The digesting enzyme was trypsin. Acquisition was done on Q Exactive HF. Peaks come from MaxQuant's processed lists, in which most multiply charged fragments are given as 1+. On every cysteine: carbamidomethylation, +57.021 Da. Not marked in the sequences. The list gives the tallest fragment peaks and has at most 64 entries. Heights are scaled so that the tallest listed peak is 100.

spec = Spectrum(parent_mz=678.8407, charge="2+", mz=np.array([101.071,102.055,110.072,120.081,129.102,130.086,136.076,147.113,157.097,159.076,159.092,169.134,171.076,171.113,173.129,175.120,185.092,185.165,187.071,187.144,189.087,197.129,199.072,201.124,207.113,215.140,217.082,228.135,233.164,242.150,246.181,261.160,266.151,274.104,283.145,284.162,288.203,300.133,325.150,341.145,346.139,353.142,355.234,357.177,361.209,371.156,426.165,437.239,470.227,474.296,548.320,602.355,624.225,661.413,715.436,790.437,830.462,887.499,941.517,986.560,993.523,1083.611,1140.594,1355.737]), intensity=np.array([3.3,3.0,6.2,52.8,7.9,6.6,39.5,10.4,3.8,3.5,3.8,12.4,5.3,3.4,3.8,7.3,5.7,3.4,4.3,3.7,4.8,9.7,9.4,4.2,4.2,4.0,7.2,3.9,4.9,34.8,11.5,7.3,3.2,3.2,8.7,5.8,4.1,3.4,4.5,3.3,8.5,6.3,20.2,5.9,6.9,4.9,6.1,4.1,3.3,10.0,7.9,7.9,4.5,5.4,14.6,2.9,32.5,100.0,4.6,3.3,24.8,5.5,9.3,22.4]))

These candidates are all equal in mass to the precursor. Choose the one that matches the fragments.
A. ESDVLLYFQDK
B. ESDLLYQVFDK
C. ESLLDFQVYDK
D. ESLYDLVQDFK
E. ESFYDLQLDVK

E, peptide ESFYDLQLDVK. Compare the matched b and y ions: 3 for A, 3 for B, 3 for C, 3 for D and 10 for E.

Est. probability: 99%
Matched peaks:
101.071 imm Q
102.055 a_1
120.081 imm F
129.102 y_1-18
130.086 y_1-17
136.076 imm Y
147.113 y_1
189.087 a_2
199.072 b_2-18
217.082 b_2
242.150 int(LQ)
246.181 y_2
346.139 b_3-18
355.234 int(LQL)
357.177 int(DLQ)
361.209 y_3
426.165 int(FYD)
474.296 y_4
602.355 y_5
624.225 b_5-18
715.436 y_6
830.462 y_7
993.523 y_8
1140.594 y_9